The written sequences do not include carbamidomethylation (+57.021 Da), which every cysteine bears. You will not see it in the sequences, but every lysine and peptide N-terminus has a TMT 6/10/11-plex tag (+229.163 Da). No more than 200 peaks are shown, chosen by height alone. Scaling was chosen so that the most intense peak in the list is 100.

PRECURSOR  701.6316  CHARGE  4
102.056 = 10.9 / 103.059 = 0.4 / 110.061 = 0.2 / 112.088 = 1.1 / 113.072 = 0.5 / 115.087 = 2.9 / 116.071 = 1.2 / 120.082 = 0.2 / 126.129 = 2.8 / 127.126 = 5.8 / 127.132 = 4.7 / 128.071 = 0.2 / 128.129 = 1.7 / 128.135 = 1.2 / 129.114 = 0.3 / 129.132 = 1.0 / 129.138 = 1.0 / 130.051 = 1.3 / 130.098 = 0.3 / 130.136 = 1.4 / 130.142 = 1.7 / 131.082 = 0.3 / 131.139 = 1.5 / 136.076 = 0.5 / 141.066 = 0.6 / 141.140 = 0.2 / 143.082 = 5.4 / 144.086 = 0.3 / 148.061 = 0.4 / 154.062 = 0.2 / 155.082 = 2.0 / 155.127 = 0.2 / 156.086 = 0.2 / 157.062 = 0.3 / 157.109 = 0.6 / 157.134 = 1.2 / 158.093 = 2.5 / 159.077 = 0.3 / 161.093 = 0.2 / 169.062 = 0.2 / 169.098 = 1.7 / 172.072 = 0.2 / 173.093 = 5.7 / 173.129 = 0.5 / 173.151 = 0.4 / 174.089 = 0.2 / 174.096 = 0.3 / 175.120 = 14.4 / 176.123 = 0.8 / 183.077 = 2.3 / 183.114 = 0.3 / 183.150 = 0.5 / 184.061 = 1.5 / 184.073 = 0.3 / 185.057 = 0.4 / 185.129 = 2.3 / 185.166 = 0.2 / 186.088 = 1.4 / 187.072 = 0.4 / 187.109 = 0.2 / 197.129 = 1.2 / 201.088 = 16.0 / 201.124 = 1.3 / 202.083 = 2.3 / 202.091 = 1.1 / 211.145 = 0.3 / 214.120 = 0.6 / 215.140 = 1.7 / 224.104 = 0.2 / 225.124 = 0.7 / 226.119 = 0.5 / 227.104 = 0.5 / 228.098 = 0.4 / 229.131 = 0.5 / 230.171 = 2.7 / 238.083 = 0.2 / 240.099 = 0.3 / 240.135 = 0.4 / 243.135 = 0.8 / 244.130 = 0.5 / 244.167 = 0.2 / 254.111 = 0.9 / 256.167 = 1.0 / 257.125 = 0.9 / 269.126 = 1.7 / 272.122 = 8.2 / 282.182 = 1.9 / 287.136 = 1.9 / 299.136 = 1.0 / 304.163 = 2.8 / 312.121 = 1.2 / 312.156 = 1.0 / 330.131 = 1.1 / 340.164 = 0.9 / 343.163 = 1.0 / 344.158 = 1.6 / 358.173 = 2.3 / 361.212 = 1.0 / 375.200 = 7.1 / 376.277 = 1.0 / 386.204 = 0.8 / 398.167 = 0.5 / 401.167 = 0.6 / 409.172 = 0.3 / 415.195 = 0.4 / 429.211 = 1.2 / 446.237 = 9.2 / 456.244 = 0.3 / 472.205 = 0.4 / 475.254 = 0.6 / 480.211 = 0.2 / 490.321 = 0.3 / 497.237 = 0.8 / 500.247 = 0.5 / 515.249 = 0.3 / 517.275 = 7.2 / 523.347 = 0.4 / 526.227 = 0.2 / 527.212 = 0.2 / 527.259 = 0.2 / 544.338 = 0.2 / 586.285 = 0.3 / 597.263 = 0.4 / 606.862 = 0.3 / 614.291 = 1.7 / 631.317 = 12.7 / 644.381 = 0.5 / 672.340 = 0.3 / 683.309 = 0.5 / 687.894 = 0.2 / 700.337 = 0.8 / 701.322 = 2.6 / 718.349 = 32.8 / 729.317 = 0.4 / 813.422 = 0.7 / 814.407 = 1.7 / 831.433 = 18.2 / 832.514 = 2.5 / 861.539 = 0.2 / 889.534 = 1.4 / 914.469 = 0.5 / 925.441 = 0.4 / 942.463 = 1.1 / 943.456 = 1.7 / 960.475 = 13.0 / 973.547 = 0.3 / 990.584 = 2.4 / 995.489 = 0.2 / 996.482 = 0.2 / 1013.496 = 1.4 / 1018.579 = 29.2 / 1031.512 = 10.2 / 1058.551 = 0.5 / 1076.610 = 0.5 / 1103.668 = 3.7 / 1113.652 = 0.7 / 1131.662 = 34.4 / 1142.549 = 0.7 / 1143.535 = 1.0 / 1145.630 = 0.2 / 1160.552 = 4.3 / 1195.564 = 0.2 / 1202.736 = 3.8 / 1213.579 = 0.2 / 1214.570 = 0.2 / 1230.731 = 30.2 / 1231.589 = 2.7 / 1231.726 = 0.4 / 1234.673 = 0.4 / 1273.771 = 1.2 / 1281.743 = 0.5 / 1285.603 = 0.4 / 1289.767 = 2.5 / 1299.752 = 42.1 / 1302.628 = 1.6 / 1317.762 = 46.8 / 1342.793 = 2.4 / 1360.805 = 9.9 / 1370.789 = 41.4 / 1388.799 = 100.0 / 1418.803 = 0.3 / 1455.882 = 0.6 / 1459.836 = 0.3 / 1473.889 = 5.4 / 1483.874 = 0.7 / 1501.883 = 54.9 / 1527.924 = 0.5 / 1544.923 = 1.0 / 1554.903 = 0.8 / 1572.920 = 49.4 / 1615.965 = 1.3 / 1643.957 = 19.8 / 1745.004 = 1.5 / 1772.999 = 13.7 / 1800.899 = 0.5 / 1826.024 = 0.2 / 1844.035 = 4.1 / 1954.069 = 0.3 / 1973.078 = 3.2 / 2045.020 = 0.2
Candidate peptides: {"MNKGELVSAIAAEAELSNAAAER": "high, 99%"}
PTMs: only the fixed ones
Elemental formula: C113[13C]8H205N31[15N]2O40S
Theoretical neutral mass: 2802.4951 Da
Matched intensity: 95%
Backbone bonds with an ion: 22 of 22
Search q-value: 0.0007
From protein: DNA-binding protein HU family (hupB3, Q0K1U9)
Protein positions: 1-23
Protein's organism: Cupriavidus necator
Order taken from the database: none
Assignments: b9 = 1388.80, b10 = 1501.88, b11 = 1572.92, b8 = 1317.76, b8-18 = 1299.75, b9-18 = 1370.79, b6 = 1131.66, y7 = 718.35, b7 = 1230.73, b5 = 1018.58, b12 = 1643.96, y8 = 831.43, AE internal = 201.09, y1 = 175.12, b13 = 1773.00, y9 = 960.48, y6 = 631.32, imm(E) = 102.06, y10 = 1031.51, a9 = 1360.81, y4 = 446.24, AAE internal = 272.12, y5 = 517.28, y3 = 375.20, reporter ion = 127.13, AE-28 internal = 173.09, AA internal = 143.08, a10 = 1473.89, reporter ion = 127.13, y11 = 1160.55, b14 = 1844.04, a7 = 1202.74, a6 = 1103.67, b15 = 1973.08, AA-28 internal = 115.09, y2 = 304.16, reporter ion = 126.13, whole tag = 230.17, y12 = 1231.59, y1-17 = 158.09, a8 = 1289.77, b3 = 832.51, a5 = 990.58, y3-17 = 358.17, AE-18 internal = 183.08, AI internal = 185.13, SN internal = 202.08, y2-17 = 287.14, reporter ion = 128.13, EL-28 internal = 215.14, y6-17 = 614.29, y8-17 = 814.41, y9-17 = 943.46, reporter ion = 130.14, VS-18 internal = 169.10, y13 = 1302.63, SNAA internal = 344.16, a13 = 1745.00, reporter ion = 131.14, reporter ion = 130.14, NA internal = 186.09, y10-18 = 1013.50, b4 = 889.53, a12 = 1615.97, LS internal = 201.12, AI-28 internal = 157.13, y4-17 = 429.21, reporter ion = 128.14, EAE-18 internal = 312.12, EAE internal = 330.13, imm(R-17) = 112.09, AE internal iso1 = 202.09, y9-18 = 942.46, a11 = 1544.92, y11-17 = 1143.54, reporter ion = 129.14, b1 = 361.21, AIA internal = 256.17, AAEA internal = 343.16, reporter ion = 129.13, NAA internal = 257.13, AAE-18 internal = 254.11, b11-18 = 1554.90, LSNA internal = 386.20, y1 iso1 = 176.12, EL internal = 243.14, b6-18 = 1113.65, b10-18 = 1483.87, EL-18 internal = 225.12, y11-18 = 1142.55, y8-18 = 813.42, y1-18 = 157.11, AEAE internal = 401.17, b2 = 475.25, AAA internal = 214.12, SA-18 internal = 141.07, y5-17 = 500.25, LS-28 internal = 173.13, y13-17 = 1285.60, b7 iso1 = 1231.73, imm(E) iso1 = 103.06, GE internal = 187.07, b7-18^2 = 606.86, AA internal iso1 = 144.09, SA internal = 159.08, imm(R) = 129.11, LS-18 internal = 183.11, SN-18 internal = 184.07, SA-28 internal = 131.08, GE-18 internal = 169.06, y12-17 = 1214.57, b14-18 = 1826.02, VS internal = 187.11, SN-28 internal = 174.09, a4 = 861.54, y12-18 = 1213.58

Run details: The origin of the sample is Cupriavidus necator H16. Recorded for this sample: strain: H16; material: cells. The protease here was trypsin. Instrument used: Q Exactive. Fragment peaks have been charge-reduced to 1+ wherever their charge could be determined.